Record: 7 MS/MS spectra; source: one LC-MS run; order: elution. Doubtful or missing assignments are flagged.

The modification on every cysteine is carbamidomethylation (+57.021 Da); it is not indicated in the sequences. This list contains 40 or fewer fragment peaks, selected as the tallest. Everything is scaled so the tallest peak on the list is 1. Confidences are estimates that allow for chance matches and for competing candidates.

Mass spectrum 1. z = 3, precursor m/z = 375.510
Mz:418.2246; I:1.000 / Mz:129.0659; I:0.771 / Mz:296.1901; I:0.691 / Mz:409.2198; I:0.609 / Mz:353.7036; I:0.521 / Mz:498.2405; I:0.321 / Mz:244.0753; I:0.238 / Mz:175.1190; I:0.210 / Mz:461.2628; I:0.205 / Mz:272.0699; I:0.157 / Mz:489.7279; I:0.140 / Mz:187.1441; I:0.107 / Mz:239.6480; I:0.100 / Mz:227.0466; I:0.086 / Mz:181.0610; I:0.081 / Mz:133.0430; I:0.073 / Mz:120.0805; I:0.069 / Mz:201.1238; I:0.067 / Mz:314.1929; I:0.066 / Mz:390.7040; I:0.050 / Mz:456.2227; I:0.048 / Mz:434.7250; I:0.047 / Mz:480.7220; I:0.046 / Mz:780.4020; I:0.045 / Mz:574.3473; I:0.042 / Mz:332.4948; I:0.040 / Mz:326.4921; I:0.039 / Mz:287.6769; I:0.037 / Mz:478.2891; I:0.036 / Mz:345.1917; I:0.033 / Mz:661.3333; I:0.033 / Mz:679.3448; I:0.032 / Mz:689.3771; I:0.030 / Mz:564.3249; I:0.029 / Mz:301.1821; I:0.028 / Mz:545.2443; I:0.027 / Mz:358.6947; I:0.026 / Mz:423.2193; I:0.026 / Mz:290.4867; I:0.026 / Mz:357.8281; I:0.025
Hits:
- ECEDIFRR (confidence 0.99)
Calculated monoisotopic mass: 1123.5080 Da | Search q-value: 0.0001 | Organism: Dicentrarchus labrax | Neutral mass: 1123.508 Da
Interpreted peaks: 120.08: immonium F; 133.04: immonium C(cam); 175.12: y1; 239.65: y3(2+); 272.07: b2-18; 287.68: y4-17(2+); 296.19: y4(2+); 314.19: y2-17; 332.49: y7(3+); 345.19: y5-17(2+); 353.70: y5(2+); 409.22: y6-18(2+); 418.22: y6(2+); 461.26: y3-17; 478.29: y3; 489.73: y7-17(2+); 498.24: y7(2+); 574.35: y4-17; 689.38: y5-17

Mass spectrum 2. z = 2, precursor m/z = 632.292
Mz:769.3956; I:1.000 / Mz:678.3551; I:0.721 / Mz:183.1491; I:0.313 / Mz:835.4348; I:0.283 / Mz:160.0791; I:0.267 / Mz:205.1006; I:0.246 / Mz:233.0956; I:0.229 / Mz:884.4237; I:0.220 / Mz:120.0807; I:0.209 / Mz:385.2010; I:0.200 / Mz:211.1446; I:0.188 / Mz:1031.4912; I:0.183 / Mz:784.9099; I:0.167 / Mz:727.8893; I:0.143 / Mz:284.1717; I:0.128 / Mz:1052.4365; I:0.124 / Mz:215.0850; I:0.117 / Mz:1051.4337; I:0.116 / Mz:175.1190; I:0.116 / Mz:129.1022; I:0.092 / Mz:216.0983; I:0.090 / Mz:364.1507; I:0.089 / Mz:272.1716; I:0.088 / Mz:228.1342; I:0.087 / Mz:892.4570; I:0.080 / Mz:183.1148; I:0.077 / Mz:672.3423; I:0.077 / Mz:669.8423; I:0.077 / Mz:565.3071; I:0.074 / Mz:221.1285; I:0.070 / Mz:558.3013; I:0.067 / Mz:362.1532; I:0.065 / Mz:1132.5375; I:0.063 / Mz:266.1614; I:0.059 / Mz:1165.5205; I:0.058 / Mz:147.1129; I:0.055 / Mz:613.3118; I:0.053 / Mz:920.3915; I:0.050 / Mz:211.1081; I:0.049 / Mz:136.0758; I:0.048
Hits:
- MTFDPNTANPR (confidence 0.99)
Calculated monoisotopic mass: 1262.5714 Da | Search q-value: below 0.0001 | Organism: Dicentrarchus labrax | Neutral mass: 1262.569 Da
Interpreted peaks: 120.08: immonium F; 175.12: y1; 205.10: a2; 215.09: b2-18; 216.10: int NT; 233.10: b2; 272.17: y2; 362.15: b3-18; 364.15: int TFD; 385.20: y7(2+); 558.30: y5; 672.34: y6; 769.40: y7; 884.42: y8; 1031.49: y9; 1132.54: y10

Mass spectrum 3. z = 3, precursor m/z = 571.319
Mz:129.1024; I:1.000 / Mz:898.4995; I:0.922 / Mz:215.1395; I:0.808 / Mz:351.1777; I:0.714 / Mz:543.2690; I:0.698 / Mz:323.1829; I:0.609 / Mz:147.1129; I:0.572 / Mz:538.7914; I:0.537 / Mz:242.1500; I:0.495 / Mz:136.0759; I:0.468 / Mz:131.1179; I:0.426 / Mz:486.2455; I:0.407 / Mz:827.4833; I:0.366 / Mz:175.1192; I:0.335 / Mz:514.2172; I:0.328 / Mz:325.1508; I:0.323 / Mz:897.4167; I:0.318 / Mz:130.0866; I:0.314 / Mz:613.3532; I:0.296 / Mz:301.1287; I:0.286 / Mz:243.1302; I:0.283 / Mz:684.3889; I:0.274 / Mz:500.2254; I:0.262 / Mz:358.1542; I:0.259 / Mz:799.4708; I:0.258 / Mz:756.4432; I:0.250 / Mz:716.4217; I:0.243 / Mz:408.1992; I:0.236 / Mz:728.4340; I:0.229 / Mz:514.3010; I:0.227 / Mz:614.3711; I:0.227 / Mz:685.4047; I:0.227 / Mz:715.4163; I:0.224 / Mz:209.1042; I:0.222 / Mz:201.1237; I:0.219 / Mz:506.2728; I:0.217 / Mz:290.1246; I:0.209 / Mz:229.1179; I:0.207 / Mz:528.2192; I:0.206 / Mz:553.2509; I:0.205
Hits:
- RQLSQATQATLPELR (confidence 0.90)
Calculated monoisotopic mass: 1710.9377 Da | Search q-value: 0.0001 | Organism: Dicentrarchus labrax | Neutral mass: 1710.935 Da
Interpreted peaks: 175.12: y1; 506.27: y9-17(2+); 514.30: y4; 613.35: b5; 684.39: b6; 728.43: y6; 799.47: y7

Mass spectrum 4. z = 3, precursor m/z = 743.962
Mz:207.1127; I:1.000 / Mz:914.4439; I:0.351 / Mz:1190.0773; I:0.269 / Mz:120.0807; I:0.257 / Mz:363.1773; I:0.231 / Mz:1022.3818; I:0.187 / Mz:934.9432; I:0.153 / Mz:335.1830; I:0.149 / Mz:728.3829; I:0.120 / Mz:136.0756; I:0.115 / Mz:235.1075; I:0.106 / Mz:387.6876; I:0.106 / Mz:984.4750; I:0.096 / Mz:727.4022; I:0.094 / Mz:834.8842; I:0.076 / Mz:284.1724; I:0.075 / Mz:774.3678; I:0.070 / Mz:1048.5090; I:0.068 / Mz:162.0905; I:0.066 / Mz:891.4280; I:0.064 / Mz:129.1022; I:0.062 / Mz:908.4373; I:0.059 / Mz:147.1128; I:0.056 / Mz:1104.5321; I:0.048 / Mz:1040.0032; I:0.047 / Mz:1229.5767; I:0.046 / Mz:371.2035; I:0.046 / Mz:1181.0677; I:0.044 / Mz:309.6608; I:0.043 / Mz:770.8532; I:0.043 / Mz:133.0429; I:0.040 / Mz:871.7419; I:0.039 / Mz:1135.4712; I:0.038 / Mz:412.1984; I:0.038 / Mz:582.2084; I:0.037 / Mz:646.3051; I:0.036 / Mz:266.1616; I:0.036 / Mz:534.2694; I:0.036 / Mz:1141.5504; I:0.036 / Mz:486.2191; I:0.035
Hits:
- CTQFCHNFIGGYYCSCR (confidence 0.60)
Neutral mass: 2228.864 Da
Interpreted peaks: 120.08: immonium F; 133.04: a1; 136.08: immonium Y; 582.21: y4; 1022.38: y8; 1135.47: y9

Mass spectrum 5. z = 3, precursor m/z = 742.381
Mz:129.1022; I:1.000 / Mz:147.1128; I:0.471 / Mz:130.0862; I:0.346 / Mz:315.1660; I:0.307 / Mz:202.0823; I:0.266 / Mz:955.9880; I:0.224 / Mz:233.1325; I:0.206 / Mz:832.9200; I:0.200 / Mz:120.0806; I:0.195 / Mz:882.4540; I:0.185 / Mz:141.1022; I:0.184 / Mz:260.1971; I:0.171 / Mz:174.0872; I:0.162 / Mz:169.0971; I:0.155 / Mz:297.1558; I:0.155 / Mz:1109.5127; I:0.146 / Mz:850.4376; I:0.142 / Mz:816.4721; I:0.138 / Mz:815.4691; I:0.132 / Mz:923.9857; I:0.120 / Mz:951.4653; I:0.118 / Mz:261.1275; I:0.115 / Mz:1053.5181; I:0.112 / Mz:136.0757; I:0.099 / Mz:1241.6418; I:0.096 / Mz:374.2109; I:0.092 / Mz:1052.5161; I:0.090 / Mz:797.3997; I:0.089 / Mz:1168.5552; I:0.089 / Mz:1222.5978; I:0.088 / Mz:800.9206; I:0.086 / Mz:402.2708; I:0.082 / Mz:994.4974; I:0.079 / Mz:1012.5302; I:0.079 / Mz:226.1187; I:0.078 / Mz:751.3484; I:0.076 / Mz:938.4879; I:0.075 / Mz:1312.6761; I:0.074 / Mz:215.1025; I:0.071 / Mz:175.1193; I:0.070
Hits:
- NSLFVASGHASLYDM[Oxidation]KVELK (confidence 0.90)
Calculated monoisotopic mass: 2224.1198 Da | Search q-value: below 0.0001 | Organism: Dicentrarchus labrax | Neutral mass: 2224.121 Da
Interpreted peaks: 120.08: immonium F; 129.10: y1-18; 130.09: y1-17; 136.08: immonium Y; 147.11: y1; 174.09: a2; 202.08: b2; 260.20: y2; 297.16: b3-18; 315.17: b3; 797.40: y14(2+); 800.92: y15-64(2+); 832.92: y15(2+); 882.45: y16(2+); 923.99: y17-64(2+); 955.99: y17(2+); 1012.53: y18(2+); 1053.52: b11-18; 1241.64: y10; 1312.68: y11

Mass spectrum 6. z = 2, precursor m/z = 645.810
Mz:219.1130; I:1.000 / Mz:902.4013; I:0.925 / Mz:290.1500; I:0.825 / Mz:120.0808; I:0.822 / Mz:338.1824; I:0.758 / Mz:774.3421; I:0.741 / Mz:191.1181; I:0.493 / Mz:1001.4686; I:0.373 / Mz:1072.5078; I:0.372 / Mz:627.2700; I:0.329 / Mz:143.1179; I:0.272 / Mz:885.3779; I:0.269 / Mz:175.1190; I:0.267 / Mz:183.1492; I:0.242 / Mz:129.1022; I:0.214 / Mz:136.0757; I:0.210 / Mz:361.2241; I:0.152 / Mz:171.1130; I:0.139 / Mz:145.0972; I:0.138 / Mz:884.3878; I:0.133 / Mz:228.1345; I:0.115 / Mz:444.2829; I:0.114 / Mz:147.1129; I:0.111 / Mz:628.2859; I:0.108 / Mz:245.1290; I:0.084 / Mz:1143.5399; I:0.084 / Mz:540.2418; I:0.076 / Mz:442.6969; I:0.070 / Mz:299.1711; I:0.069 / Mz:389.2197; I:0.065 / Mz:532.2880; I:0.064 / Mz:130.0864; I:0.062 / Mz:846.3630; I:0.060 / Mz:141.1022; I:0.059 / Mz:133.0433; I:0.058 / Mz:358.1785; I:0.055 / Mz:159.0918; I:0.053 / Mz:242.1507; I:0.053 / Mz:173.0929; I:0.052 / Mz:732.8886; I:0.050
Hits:
- FAAVQFSSDYR (confidence 0.99)
Calculated monoisotopic mass: 1289.6041 Da | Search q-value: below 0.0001 | Neutral mass: 1289.605 Da
Interpreted peaks: 120.08: immonium F; 136.08: immonium Y; 143.12: int AV-28; 171.11: int AV; 175.12: y1; 191.12: a2; 219.11: b2; 228.13: int VQ; 242.15: int AAV; 290.15: b3; 299.17: int AVQ; 338.18: y2; 361.22: a4; 389.22: b4; 442.70: y7-18(2+); 540.24: y4; 627.27: y5; 774.34: y6; 884.39: y7-18; 885.38: y7-17; 902.40: y7; 1001.47: y8; 1072.51: y9; 1143.54: y10

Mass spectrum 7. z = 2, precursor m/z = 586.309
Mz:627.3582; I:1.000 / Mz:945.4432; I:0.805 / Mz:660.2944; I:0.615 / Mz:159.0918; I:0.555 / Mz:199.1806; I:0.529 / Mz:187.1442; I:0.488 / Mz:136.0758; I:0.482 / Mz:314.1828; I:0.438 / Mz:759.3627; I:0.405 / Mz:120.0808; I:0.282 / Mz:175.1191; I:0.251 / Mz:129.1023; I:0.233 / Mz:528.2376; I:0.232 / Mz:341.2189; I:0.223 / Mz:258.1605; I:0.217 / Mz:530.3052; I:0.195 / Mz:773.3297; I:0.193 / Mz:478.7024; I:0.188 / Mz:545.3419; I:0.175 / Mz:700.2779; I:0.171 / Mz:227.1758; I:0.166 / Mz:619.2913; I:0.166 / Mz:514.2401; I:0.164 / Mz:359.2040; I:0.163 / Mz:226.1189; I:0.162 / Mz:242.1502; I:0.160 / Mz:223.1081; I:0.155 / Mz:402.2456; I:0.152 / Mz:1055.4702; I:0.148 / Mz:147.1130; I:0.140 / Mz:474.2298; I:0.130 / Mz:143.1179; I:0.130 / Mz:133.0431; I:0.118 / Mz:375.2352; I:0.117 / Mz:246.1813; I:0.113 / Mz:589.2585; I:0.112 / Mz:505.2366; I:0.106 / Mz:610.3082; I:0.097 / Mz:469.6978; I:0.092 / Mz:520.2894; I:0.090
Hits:
- IIWVADDSPR (confidence 0.99)
Calculated monoisotopic mass: 1170.6033 Da | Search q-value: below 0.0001 | Neutral mass: 1170.603 Da
Interpreted peaks: 159.09: immonium W; 175.12: y1; 199.18: a2; 227.18: b2; 359.20: y3; 474.23: y4; 589.26: y5; 660.29: y6; 759.36: y7; 945.44: y8

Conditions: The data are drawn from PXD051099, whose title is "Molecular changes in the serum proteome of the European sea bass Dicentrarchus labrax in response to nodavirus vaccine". Derived from Dicentrarchus labrax. Recorded for this sample: material: blood serum. Digestion protease: trypsin. Measurements were performed with Orbitrap Exploris 480 as the instrument.